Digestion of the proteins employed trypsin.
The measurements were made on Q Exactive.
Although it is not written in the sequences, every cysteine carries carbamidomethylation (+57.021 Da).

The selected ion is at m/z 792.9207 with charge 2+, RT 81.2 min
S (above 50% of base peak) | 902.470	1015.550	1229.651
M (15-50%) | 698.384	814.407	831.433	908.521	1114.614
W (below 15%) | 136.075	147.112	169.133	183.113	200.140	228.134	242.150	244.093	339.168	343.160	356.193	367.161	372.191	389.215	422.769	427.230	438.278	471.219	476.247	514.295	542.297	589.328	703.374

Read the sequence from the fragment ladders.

For precursor m/z 792.9207 and charge 2+: neutral mass 1583.827 Da.

Reading the y ions from the C-terminus, with water plus a proton (19.018) as the start:
y1 147.112: +128.094 = K
y ion 389.215: +242.103 = a gap, perhaps N + Q
y ion 476.247: +87.032 = S
y ion 589.328: +113.081 = L/I
y ion 703.374: +114.046 = N
y ion 831.433: +128.059 = Q
y ion 902.470: +71.037 = A
y ion 1015.550: +113.080 = L/I
y ion 1114.614: +99.064 = V
y ion 1229.651: +115.037 = D
Last y -> MH+ (whole peptide): 355.18 = an unassigned stretch

Beginning at a proton (1.007), read the b ions from the N-terminus:
b2 228.134: +227.127 = a gap, perhaps A + R, or L/I + N, or Q + V
b3 356.193: +128.059 = Q
b4 471.219: +115.026 = D

These steps get as far as (227.127 Da)QDVLAQNLS(242.103 Da)K, leaving the gaps open. Read L as L or I.

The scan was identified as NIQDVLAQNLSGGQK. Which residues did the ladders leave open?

NI accounts for the 227.127 gap (calc. 227.127).
GGQ accounts for the 242.103 gap (calc. 242.102).
The whole peptide comes to 1583.827 Da, against 1583.827 measured.

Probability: 0.99
Ion assignments: {"147.112": "y1", "200.140": "a2", "228.134": "b2", "242.150": "int(IQ)", "244.093": "int(QD)", "339.168": "b3-NH3", "343.160": "int(QDV)", "356.193": "b3", "372.191": "y4-NH3", "389.215": "y4", "427.230": "int(LAQN)", "471.219": "b4", "476.247": "y5", "589.328": "y6", "703.374": "y7", "814.407": "y8-NH3", "831.433": "y8", "902.470": "y9", "1015.550": "y10", "1114.614": "y11", "1229.651": "y12"}